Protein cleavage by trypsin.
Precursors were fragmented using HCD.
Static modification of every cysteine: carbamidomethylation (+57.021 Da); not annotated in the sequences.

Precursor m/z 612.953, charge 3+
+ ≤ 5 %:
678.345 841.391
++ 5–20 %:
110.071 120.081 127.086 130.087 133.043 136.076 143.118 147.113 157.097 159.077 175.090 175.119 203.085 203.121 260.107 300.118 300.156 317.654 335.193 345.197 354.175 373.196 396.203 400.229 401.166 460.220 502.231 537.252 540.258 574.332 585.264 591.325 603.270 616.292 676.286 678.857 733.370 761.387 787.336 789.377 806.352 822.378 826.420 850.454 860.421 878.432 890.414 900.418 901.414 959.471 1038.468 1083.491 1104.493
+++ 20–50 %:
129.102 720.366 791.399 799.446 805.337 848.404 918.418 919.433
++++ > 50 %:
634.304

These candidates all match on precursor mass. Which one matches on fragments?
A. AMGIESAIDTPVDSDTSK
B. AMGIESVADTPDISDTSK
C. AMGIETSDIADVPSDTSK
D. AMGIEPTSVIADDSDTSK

Answer: C
Matched b and y ions: 9 for A, 8 for B, 18 for C and 8 for D.

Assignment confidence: 99%
Ion assignments: y6+ 634.304, y9+ 919.433, b9+ 918.418, y8+ 848.404, y1-H2O+ 129.102, b8+ 805.337, y6++ 317.654, y9++ 460.220, y1+ 147.113, a2+ 175.090, y1-NH3+ 130.087, y7+ 733.370, y15++ 789.377, b11+ 1104.493, b3+ 260.107, int(PSDT) 401.166, y6-H2O+ 616.292, b2+ 203.085, y3+ 335.193, y5+ 537.252, b6-H2O+ 585.264, b5+ 502.231, y9-H2O+ 901.414, b4+ 373.196, int(PSD) 300.118, b8-H2O+ 787.336, b6+ 603.270, b9-H2O+ 900.418, int(GIE) 300.156, a4+ 345.197